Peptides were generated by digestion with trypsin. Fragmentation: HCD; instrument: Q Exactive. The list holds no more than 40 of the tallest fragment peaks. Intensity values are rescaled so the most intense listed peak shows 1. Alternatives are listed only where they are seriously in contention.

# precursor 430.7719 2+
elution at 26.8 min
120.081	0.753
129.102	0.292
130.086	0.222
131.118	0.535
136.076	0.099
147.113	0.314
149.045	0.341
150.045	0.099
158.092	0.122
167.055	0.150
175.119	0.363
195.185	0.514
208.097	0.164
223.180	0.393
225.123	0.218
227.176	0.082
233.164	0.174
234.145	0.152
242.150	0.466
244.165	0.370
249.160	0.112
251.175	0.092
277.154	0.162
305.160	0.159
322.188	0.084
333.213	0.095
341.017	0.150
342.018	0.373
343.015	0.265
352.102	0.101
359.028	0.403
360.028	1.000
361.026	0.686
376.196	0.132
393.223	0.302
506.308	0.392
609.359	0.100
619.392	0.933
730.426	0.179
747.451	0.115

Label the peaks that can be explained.
* 175.119 = y1 +R
* 322.188 = y2 +F
* 393.223 = y3 +A
* 506.308 = y4 +I
* 619.392 = y5 +L
* 747.451 = y6 +Q
* 242.150 = b2 +LQ
* 158.092 = y1-NH3
* 305.160 = y2-NH3
* 376.196 = y3-NH3
* 730.426 = y6-NH3
* 225.123 = b2-NH3
* 120.081 = immonium F

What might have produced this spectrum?
* LQLIAFR (0.99)

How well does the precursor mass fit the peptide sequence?
Calculation gives m/z 430.7713, hence an error of +1.5 ppm.

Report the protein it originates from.
Adhesion G protein-coupled receptor A3 (Adgra3, Q7TT36), residues 625 to 631.

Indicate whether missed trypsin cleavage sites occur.
Zero.

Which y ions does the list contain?
y1, y2, y3, y4, y5 and y6.